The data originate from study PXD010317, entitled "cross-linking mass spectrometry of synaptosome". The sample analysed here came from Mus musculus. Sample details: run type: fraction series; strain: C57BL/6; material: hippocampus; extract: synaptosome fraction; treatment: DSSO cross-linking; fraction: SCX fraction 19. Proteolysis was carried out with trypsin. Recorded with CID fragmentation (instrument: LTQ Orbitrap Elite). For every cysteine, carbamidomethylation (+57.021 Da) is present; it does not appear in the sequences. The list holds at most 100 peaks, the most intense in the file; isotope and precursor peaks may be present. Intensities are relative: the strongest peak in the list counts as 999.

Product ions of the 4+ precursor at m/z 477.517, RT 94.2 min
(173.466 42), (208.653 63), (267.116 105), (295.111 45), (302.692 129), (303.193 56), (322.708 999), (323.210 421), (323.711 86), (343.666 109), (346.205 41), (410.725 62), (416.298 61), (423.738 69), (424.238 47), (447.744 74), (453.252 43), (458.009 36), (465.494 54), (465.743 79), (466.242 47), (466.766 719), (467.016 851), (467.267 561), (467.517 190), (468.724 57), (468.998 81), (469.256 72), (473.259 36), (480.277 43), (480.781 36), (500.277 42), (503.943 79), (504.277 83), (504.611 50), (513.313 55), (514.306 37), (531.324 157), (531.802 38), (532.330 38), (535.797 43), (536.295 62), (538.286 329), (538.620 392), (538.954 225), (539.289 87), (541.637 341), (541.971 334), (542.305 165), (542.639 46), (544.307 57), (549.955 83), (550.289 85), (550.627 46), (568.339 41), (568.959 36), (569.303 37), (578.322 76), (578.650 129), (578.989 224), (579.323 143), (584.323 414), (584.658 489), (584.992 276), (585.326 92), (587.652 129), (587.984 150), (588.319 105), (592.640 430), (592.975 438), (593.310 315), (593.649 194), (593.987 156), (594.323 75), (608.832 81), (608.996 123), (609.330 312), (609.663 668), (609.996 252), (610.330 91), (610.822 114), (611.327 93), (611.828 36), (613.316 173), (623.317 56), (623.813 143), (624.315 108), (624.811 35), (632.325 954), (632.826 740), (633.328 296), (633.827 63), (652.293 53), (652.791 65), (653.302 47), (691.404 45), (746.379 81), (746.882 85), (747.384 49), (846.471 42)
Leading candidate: (+43.01)-LQIRHEQISDLDRLK
Confidence in the match: 70%
Other candidates: none found
Neutral mass: 1906.039 Da
Fragment matches: 208.653 y3 2+; 322.708 y5 2+; 323.210 y5 2+ iso1; 323.711 y5 2+ iso2; 346.205 b5 2+; 410.725 b6 2+; 416.298 y3; 423.738 y7 2+; 424.238 y7 2+ iso1; 465.743 b7-H2O 2+; 466.242 b7-H2O 2+ iso1; 473.259 parent-NH3 4+; 480.277 y8 2+; 480.781 y8 2+ iso1; 503.943 y12 3+; 504.277 y12 3+ iso1; 504.611 y12 3+ iso2; 513.313 y4-H2O; 531.324 y4; 532.330 y4 iso1; 535.797 y9-NH3 2+; 536.295 internal-IRHE; 541.637 y13 3+; 541.971 y13 3+ iso1; 542.305 y13 3+ iso2; 542.639 y13 3+ iso3; 544.307 y9 2+; 549.955 b13 3+; 550.289 b13 3+ iso1; 550.627 b13 3+ iso2; 584.323 y14 3+; 584.658 y14 3+ iso1; 584.992 y14 3+ iso2; 585.326 y14 3+ iso3; 587.652 b14 3+; 587.984 b14 3+ iso1; 588.319 b14 3+ iso2; 608.832 y10 2+; 623.317 b10-H2O 2+; 623.813 b10-NH3 2+; 624.315 b10-NH3 2+ iso1; 624.811 b10-NH3 2+ iso2; 632.325 b10 2+; 632.826 b10 2+ iso1; 633.328 b10 2+ iso2; 633.827 b10 2+ iso3; 691.404 b5; 746.379 b12 2+; 746.882 b12 2+ iso1; 747.384 b12 2+ iso2; 846.471 y7